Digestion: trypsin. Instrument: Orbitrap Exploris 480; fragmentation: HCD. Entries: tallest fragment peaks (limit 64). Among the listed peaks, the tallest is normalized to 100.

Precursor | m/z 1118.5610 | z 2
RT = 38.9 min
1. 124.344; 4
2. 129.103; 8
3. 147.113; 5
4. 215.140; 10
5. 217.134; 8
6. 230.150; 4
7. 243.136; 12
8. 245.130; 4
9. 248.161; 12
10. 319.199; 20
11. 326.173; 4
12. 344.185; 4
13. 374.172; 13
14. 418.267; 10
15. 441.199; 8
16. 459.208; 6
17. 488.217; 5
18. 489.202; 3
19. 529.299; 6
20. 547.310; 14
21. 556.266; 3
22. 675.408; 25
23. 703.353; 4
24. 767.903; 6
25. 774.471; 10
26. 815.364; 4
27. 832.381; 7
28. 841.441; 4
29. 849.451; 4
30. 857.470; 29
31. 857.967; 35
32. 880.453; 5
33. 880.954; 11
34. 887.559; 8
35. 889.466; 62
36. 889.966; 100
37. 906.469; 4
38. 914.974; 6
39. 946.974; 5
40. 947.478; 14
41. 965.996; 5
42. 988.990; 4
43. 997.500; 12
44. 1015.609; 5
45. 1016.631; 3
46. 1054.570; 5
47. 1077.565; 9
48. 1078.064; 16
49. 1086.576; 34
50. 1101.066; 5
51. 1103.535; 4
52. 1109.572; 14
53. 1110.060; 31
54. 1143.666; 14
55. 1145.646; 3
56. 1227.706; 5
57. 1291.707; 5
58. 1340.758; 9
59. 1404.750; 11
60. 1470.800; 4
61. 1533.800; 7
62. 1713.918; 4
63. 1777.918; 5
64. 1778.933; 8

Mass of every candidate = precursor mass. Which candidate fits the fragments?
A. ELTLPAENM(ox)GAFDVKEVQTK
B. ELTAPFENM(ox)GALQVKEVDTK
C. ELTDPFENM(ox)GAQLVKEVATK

C fits best. b and y ions matched to peaks: 6 for A, 6 for B and 21 for C.

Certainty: 99%
Fragment assignments:
  889.966 y16++ isotope
  889.466 y16++
  857.967 y16-CH4SO++ isotope
  1110.060 prec-NH3++
  857.470 y16-CH4SO++
  675.408 y6
  319.199 y3
  1109.572 prec-H2O++
  547.310 y5
  1143.666 y11
  374.172 int PFE
  997.500 y18++
  248.161 y2
  243.136 b2
  1404.750 y13
  880.954 y16-NH3++
  418.267 y4
  774.471 y7
  215.140 a2
  1340.758 y13-CH4SO
  1778.933 y16 isotope
  217.134 int PF-CO
  441.199 b4-H2O
  887.559 y8
  129.103 y1-H2O
  1533.800 y14
  832.381 b7
  459.208 b4
  914.974 y17-CH4SO++
  529.299 y5-H2O
  488.217 int PFEN
  1777.918 y16
  1015.609 y9
  880.453 y16-H2O++
  147.113 y1
  946.974 y17++
  326.173 b3-H2O
  230.150 y2-H2O
  988.990 y18-NH3++
  1713.918 y16-CH4SO
  245.130 int PF
  344.185 b3
  489.202 int DPFE
  556.266 b5